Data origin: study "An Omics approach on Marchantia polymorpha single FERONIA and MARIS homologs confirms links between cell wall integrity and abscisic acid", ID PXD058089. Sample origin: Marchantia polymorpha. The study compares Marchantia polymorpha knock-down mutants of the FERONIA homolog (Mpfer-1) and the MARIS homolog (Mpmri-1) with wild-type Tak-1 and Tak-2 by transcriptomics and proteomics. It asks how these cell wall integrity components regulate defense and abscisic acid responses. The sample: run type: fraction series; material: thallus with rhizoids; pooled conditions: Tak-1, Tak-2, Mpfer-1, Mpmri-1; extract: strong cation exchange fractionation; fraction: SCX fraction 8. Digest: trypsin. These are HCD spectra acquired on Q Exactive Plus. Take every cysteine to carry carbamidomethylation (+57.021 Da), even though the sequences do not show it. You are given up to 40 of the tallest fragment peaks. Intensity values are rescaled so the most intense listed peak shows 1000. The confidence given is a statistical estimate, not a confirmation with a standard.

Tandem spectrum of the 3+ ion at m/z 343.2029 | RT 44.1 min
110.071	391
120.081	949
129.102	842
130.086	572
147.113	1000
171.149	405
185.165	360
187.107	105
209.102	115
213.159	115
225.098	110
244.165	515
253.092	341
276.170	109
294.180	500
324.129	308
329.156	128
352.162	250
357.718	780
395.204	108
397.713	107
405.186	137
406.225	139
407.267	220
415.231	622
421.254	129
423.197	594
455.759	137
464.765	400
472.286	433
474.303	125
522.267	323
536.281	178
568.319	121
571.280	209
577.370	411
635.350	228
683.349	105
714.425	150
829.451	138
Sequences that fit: {"VVDHAVLFK": "99%"}
Elemental formula: C49H78N12O12
Error: +0.6 ppm
Explained intensity: 81%
Bonds covered: 8 of 8
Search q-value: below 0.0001
Explained peaks:
| m/z | ion |
|---|---|
| 110.071 | H immonium |
| 120.081 | F immonium |
| 129.102 | y1-H2O |
| 130.086 | y1-NH3 |
| 147.113 | y1 |
| 171.149 | a2 |
| 185.165 | int(VL-CO) |
| 209.102 | int(HA) |
| 213.159 | int(VL) |
| 225.098 | int(DH-CO) |
| 253.092 | int(DH) |
| 276.170 | y2-H2O |
| 294.180 | y2 |
| 324.129 | int(DHA) |
| 352.162 | int(VDH) |
| 357.718 | y6^2+ |
| 406.225 | y7-H2O^2+ |
| 407.267 | y3 |
| 415.231 | y7^2+ |
| 421.254 | int(HAVL) |
| 423.197 | int(VDHA) |
| 455.759 | y8-H2O^2+ |
| 464.765 | y8^2+ |
| 522.267 | b5 |
| 577.370 | y5 |
| 714.425 | y6 |
| 829.451 | y7 |